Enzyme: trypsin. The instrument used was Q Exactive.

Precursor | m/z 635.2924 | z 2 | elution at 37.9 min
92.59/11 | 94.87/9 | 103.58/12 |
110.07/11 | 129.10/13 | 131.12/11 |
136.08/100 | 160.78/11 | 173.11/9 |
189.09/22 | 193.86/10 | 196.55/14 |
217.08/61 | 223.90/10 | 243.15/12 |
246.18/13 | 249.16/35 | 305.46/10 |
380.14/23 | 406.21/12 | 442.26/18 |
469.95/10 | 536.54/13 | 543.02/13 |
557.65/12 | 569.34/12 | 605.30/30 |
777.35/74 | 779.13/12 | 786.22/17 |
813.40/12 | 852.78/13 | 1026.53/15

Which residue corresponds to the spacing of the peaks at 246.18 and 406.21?
Peak-to-peak difference 160.03; matches cysteine (C) with carbamidomethylation, residue mass 160.03.

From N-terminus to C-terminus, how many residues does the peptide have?
12 residues.

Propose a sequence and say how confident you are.
* SEYIGDGAAC[Carbamidomethyl]VK (almost certain)

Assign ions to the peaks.
129.10 (y1-H2O) | 136.08 (Y immonium) | 189.09 (a2) | 217.08 (b2) | 246.18 (y2) | 380.14 (b3) | 406.21 (y3) | 605.30 (y6) | 777.35 (y8)